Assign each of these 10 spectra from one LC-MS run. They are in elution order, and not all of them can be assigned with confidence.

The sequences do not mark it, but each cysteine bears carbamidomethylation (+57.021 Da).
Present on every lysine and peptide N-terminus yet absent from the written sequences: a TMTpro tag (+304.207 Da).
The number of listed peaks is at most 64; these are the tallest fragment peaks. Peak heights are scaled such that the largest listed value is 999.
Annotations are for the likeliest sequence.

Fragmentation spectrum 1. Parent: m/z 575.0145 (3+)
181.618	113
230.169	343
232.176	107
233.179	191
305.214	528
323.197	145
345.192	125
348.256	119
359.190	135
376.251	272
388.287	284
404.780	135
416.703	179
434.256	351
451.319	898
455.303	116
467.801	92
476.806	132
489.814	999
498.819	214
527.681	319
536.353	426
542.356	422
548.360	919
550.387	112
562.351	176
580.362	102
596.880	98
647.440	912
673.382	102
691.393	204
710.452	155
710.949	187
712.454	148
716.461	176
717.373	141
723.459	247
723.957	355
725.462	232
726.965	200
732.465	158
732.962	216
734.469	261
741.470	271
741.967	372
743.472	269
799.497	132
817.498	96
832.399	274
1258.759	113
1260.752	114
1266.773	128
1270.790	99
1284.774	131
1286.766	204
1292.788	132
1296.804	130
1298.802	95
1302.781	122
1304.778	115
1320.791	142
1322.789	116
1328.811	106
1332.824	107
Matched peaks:
ion	m/z
cleaved tag	305.214
a1	348.256
b1	376.251
b2++	404.780
y1	451.319
b3++	455.303
b4-H3PO4++	489.814
prec-H3PO4+++	542.356
y2	550.387
y3	647.440
y4-H3PO4	716.461
Proposed sequence: AKTS[+79.9663]PVK
Estimated probability: 0.90
Could also be: AKT[+79.9663]SPVK - 0.05
Chemical formula: C56[13C]21H135N12[15N]6O22P | Calculated monoisotopic mass: 1722.0263 Da | Share of listed intensity explained: 31% | Order not fixed by the main ion series: none

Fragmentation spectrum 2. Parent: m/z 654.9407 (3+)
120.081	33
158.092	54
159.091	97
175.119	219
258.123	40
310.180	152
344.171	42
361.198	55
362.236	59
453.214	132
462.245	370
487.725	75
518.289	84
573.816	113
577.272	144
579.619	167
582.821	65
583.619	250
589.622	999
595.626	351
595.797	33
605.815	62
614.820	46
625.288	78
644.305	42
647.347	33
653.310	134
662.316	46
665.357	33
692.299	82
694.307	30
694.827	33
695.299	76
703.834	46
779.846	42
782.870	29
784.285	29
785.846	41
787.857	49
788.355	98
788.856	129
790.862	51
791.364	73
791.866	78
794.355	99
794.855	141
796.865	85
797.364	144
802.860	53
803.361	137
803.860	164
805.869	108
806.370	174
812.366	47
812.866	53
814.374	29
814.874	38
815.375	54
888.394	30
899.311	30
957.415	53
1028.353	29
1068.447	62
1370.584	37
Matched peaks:
ion	m/z
imm F	120.081
y1-NH3	158.092
imm W	159.091
y1	175.119
y2-NH3	344.171
y2	361.198
b1	362.236
y7++	453.214
y3	462.245
y8-H3PO4++	487.725
b3-H3PO4	518.289
y4	577.272
y10-H3PO4++	625.288
b4-H3PO4	665.357
y5	692.299
y7-NH3	888.394
Proposed sequence: GSS[+79.9663]FQS[+79.9663]GRDDTWR
Estimated probability: 0.70
Could also be: GS[+79.9663]SFQS[+79.9663]GRDDTWR - 0.30

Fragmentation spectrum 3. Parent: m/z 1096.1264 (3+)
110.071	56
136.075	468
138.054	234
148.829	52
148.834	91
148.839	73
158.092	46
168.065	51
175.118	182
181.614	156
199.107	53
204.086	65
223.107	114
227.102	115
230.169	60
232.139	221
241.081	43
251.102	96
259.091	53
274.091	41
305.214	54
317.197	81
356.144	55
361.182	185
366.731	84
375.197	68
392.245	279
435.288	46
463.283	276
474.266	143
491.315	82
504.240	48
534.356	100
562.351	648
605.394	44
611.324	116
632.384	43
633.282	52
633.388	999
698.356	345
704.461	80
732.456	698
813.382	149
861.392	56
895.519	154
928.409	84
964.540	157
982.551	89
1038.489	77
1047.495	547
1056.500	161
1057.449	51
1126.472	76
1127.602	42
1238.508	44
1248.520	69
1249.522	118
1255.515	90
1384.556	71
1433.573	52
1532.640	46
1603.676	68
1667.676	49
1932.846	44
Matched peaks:
ion	m/z
imm H	110.071
imm Y	136.075
y1-NH3	158.092
y1	175.118
int. PE-CO	199.107
int. YS-CO	223.107
int. PE	227.102
y2	232.139
int. EE-H2O	241.081
int. YS	251.102
int. EE	259.091
cleaved tag	305.214
int. PEE	356.144
y3	361.182
b1	392.245
a2	435.288
b2	463.283
y4	474.266
a3	534.356
b3	562.351
a4	605.394
y5	611.324
b4	633.388
y6	698.356
a5	704.461
b5	732.456
y7	813.382
b6	895.519
y8	928.409
b7-H2O	964.540
b7	982.551
y9	1057.449
y10-H3PO4	1126.472
b8-H2O	1127.602
y11-H3PO4	1255.515
y12-H3PO4	1384.556
y15-H3PO4	1667.676
Proposed sequence: SAVAVYSYSCEGPEEES[+79.9663]EDDSHLEGR
Estimated probability: 0.99
Chemical formula: C127[13C]7H202N33[15N]2O57PS | Calculated monoisotopic mass: 3285.3618 Da | Share of listed intensity explained: 72% | Order not fixed by the main ion series: Y8-S17

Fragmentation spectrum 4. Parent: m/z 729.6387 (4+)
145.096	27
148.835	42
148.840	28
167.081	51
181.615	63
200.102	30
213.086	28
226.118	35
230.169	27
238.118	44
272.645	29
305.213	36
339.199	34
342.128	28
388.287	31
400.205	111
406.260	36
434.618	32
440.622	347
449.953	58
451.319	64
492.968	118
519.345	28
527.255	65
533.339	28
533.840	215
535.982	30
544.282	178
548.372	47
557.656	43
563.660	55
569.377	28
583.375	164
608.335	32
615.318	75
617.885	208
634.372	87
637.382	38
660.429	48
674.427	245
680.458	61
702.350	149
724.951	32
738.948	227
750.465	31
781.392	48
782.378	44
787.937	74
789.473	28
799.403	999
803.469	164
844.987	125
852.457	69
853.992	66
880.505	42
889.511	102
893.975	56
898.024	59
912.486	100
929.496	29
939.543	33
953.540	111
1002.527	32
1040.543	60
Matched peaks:
ion	m/z
int. AQ	200.102
int. PQ	226.118
y5++	272.645
cleaved tag	305.213
int. QLP	339.199
y8++	400.205
b1	406.260
b2	519.345
y5-NH3	527.255
b4++	533.840
y5	544.282
b5++	583.375
y6	615.318
b6-H3PO4++	617.885
b3	634.372
b7-H3PO4++	674.427
y7	702.350
b8-H3PO4++	738.948
y8-H2O	781.392
y8-NH3	782.378
b8++	787.937
y8	799.403
b9-H3PO4++	803.469
b9++	852.457
b10-H3PO4++	853.992
b11-H3PO4++	889.511
b10-H2O++	893.975
y9	912.486
b11-H2O++	929.496
b12-H3PO4++	953.540
b12++	1002.527
y10	1040.543
Proposed sequence: TLDKVS[+79.9663]LEETAQLPSAPQGSR
Estimated probability: 0.99
Chemical formula: C110[13C]14H210N29[15N]4O44P | Calculated monoisotopic mass: 2914.5298 Da | Share of listed intensity explained: 69% | Order not fixed by the main ion series: S6-E8, T10-A11, P17-R21

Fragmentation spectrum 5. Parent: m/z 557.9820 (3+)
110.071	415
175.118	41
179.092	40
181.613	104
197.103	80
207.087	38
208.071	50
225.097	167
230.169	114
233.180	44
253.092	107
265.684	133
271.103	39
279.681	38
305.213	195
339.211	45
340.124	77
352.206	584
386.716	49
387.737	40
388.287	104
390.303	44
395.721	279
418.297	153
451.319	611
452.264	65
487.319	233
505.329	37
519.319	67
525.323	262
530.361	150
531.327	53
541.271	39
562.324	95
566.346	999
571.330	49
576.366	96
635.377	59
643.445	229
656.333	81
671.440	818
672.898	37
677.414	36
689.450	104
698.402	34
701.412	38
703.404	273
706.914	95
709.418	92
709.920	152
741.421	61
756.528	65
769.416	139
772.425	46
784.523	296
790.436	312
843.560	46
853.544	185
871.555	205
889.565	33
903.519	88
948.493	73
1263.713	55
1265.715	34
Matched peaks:
ion	m/z
imm H	110.071
int. SH-CO	197.103
int. SH-H2O	207.087
int. SH	225.097
int. HD	253.092
cleaved tag	305.213
int. SHD	340.124
y3++	352.206
y4-H2O++	386.716
a1	390.303
y4++	395.721
b1	418.297
y1	451.319
y5++	452.264
b2-H3PO4	487.319
prec-H3PO4+++	525.323
b8-H3PO4++	562.324
y2	566.346
b3	656.333
b4-H3PO4	671.440
y3	703.404
a4	741.421
b4	769.416
y4-H2O	772.425
b5-H3PO4	784.523
y4	790.436
b6-H3PO4	871.555
y5	903.519
Proposed sequence: LS[+79.9663]ALLSHDK
Estimated probability: 0.99
Chemical formula: C59[13C]14H125N14[15N]4O23P | Calculated monoisotopic mass: 1670.9254 Da | Share of listed intensity explained: 72% | Order not fixed by the main ion series: S2-A3

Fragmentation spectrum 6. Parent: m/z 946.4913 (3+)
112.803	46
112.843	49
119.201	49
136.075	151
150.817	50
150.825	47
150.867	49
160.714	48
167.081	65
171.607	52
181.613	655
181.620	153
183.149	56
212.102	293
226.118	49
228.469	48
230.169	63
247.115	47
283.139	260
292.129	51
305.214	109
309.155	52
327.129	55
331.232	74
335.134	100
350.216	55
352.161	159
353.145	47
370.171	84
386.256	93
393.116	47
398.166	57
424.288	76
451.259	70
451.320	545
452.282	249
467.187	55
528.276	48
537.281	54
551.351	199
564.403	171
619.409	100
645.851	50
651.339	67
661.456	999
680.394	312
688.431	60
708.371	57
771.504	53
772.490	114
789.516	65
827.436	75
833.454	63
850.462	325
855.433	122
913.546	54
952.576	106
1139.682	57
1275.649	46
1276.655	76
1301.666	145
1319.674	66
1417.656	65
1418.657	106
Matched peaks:
ion	m/z
imm Y	136.075
int. PN	212.102
int. QP	226.118
int. PNA	283.139
int. YQ	292.129
cleaved tag	305.214
int. DPN	327.129
y3++	331.232
int. PNAS	370.171
int. DPNA	398.166
a1	424.288
y1	451.320
b1	452.282
b2	551.351
y2	564.403
y3	661.456
b3	680.394
y4-H2O	771.504
y4-NH3	772.490
y4	789.516
b5-H3PO4	850.462
y5	952.576
b10-H3PO4	1319.674
b10	1417.656
b10 isotope	1418.657
Proposed sequence: FVETS[+79.9663]PSGLDPNASVYQPLK
Estimated probability: 0.75
Could also be: FVET[+79.9663]SPSGLDPNASVYQPLK - 0.15; FVETSPS[+79.9663]GLDPNASVYQPLK - 0.10

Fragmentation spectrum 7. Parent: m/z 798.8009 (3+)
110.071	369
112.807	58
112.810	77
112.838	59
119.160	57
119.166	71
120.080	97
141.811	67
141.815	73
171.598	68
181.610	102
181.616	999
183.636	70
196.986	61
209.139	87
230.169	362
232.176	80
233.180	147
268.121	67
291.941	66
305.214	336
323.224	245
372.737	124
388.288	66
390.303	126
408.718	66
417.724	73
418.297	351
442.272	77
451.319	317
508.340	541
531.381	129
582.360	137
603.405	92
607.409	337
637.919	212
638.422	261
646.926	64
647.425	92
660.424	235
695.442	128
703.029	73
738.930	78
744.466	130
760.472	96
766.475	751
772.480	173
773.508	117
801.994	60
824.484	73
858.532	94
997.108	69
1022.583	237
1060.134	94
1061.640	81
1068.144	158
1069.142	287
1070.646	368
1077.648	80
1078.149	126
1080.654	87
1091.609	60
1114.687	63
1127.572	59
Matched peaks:
ion	m/z
cleaved tag	305.214
a1	390.303
b1	418.297
y1	451.319
b2	531.381
y2	582.360
b5++	603.405
b6-H3PO4++	637.919
b6-H3PO4++ isotope	638.422
b3	660.424
y3	695.442
b4	773.508
y4	824.484
y6	1022.583
y7-H3PO4	1091.609
Proposed sequence: LLELKS[+79.9663]PTELMK
Estimated probability: 0.99
Chemical formula: C87[13C]21H188N17[15N]6O31PS | Calculated monoisotopic mass: 2393.3827 Da | Share of listed intensity explained: 27% | Order not fixed by the main ion series: P7-T8

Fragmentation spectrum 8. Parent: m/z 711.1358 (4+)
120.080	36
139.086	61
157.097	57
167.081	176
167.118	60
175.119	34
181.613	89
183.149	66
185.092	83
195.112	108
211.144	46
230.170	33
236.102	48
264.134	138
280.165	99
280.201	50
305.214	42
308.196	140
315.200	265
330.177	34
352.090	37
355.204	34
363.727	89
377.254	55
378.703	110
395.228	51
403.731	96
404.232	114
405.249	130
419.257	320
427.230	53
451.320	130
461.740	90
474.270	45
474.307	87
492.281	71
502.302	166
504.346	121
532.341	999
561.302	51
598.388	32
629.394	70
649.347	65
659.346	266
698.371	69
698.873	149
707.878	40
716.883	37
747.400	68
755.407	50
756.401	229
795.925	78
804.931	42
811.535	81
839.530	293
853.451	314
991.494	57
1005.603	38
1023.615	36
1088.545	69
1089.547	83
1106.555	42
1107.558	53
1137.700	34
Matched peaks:
ion	m/z
int. PS-CO	157.097
int. PS-H2O	167.081
int. PP-CO	167.118
y1	175.119
int. LP-CO	183.149
int. PS	185.092
int. PP	195.112
int. LP	211.144
cleaved tag	305.214
int. LPP	308.196
y6++	330.177
int. PSS[+79.9663]	352.090
y7++	378.703
int. PLPS	395.228
int. PPLP	405.249
b1	419.257
y8++	427.230
y9-H3PO4++	461.740
int. PPLPS	492.281
int. PPPPL	502.302
a2	504.346
b2	532.341
b3	629.394
y6	659.346
y7	756.401
a5	811.535
b5	839.530
y8	853.451
b7-H2O	1005.603
b7	1023.615
y11-H3PO4	1106.555
y11-H3PO4 isotope	1107.558
Proposed sequence: NLPPLPSLPPPPLPSS[+79.9663]PPPSSVNR
Estimated probability: 0.85
Could also be: something else - 0.15
Chemical formula: C121[13C]7H207N30[15N]2O38P | Calculated monoisotopic mass: 2840.5162 Da | Share of listed intensity explained: 65% | Order not fixed by the main ion series: P4-L5, P6-S7, L8-S16, P19-N23

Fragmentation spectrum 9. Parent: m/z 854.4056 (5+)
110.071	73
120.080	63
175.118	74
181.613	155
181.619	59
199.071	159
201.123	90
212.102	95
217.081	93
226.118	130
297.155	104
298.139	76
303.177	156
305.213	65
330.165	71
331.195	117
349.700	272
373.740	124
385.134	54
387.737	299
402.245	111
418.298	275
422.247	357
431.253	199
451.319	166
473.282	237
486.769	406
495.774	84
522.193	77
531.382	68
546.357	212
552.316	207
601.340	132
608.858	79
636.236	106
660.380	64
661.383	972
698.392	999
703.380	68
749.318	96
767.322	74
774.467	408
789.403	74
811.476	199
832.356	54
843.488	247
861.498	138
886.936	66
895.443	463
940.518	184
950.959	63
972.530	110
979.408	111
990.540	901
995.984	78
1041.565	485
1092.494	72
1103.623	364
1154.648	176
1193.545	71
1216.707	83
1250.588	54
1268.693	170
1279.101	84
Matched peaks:
ion	m/z
imm H	110.071
y1	175.118
int. SE-H2O	199.071
int. IS	201.123
int. SE	217.081
int. PQ	226.118
int. PQA	297.155
int. AEP	298.139
y3	303.177
cleaved tag	305.213
int. ISE	330.165
y7++	349.700
int. PDGD	385.134
y4	402.245
b1	418.298
y5	473.282
int. PDGDH	522.193
b2	546.357
y6	601.340
int. PDGDHN	636.236
b3	661.383
y7	698.392
y13++	703.380
b4	774.467
y15++	789.403
y8	811.476
b5-H2O	843.488
b5	861.498
y17-NH3++	886.936
y17++	895.443
y9	940.518
y18-H2O++	950.959
b6-H2O	972.530
b6	990.540
y10	1041.565
b7	1103.623
y11	1154.648
b8	1216.707
y12	1268.693
Proposed sequence: LQDISELLATGAGLS[+79.9663]ES[+79.9663]EAEPDGDHNITELPQAVAGR
Estimated probability: 0.35
Could also be: LQDISELLAT[+79.9663]GAGLSES[+79.9663]EAEPDGDHNITELPQAVAGR - 0.30; LQDISELLAT[+79.9663]GAGLS[+79.9663]ESEAEPDGDHNITELPQAVAGR - 0.30

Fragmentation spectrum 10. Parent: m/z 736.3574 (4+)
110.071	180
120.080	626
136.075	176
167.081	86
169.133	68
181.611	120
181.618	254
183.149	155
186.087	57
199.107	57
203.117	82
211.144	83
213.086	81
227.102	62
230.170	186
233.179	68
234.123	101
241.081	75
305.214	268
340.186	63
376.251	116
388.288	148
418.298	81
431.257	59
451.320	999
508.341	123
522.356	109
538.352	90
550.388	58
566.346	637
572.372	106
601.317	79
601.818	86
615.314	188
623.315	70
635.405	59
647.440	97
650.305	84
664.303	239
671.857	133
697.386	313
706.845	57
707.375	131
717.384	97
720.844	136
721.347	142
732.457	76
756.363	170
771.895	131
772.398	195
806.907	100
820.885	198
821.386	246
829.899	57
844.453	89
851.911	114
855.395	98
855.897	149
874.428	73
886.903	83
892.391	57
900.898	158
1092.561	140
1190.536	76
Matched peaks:
ion	m/z
imm H	110.071
imm F	120.080
int. AN	186.087
cleaved tag	305.214
b2-H3PO4	431.257
y1	451.320
y2	566.346
b9-H3PO4++	615.314
b9++	664.303
b10-H3PO4++	671.857
y3	697.386
b11-H3PO4++	707.375
b5-H3PO4	717.384
b10++	720.844
b10++ isotope	721.347
b11++	756.363
b12-H3PO4++	771.895
b12-H3PO4++ isotope	772.398
b12++	820.885
b12++ isotope	821.386
y4	844.453
b13-H3PO4++	851.911
b13-NH3++	892.391
b13++	900.898
b8-H3PO4	1092.561
b8	1190.536
Proposed sequence: GS[+79.9663]GTQLFDHIAECLANFMDK
Estimated probability: 0.65
Could also be: GSGT[+79.9663]QLFDHIAECLANFMDK - 0.30

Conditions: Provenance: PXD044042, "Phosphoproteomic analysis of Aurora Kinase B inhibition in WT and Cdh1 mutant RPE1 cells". The material is from Homo sapiens. Recorded for this sample: strain: RPE1; material: cells; tmt mix: wild type and Cdh1 mutant, barasertib and untreated. The proteins were cleaved with trypsin. Precursors were fragmented using HCD; instrument: Orbitrap Eclipse.